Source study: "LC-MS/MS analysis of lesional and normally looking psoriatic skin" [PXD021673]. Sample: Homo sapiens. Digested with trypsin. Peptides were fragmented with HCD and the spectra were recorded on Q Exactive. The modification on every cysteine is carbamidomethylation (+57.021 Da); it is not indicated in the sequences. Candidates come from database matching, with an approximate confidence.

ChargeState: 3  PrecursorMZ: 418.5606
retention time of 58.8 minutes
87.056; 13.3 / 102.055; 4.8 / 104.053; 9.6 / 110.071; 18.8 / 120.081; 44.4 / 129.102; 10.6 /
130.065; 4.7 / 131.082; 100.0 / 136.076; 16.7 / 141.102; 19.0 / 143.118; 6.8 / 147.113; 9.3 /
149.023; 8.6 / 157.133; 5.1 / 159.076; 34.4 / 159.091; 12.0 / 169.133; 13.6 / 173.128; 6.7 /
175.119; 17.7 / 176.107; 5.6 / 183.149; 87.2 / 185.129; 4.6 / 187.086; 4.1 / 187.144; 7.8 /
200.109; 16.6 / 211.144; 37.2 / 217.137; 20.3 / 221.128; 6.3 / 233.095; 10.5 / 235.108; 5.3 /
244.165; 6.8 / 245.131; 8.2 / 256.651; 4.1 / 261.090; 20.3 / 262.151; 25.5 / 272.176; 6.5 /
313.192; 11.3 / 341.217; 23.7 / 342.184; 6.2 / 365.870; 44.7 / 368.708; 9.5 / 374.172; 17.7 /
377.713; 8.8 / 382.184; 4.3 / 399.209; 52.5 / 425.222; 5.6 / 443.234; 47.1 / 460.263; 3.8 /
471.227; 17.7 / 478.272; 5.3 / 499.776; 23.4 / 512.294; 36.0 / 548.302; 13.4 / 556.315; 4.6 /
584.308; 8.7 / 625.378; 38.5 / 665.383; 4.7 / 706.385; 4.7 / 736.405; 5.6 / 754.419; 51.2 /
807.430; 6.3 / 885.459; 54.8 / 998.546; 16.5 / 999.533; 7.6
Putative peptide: SAPLMELLHSR 99%
Cleavages seen: 9 of 10
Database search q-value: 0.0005
Protein match: Junction plakoglobin (JUP, P14923)
Neutral mass: 1252.660 Da
Cleavage: one end was not made by the enzyme
Residues the ladder does not order: S1-A2
Fragment annotation:
immonium E	102.055
immonium M	104.053
immonium H	110.071
a2	131.082
b2	159.076
y1	175.119
int(PL-28)	183.149
y3^2	200.109
int(PL)	211.144
int(LM-28)	217.137
int(ME-28)	233.095
int(LM)	245.131
y4^2	256.651
int(ME)	261.090
y2	262.151
y5^2	313.192
int(PLM)	342.184
y9^3	365.870
y6-18^2	368.708
int(LME)	374.172
y6^2	377.713
y3-17	382.184
y3	399.209
y7^2	443.234
int(PLME)	471.227
y8^2	499.776
y4	512.294
y9^2	548.302
int(PLMEL)	584.308
y5	625.378
y6-18	736.405
y6	754.419
y7	885.459
y8	998.546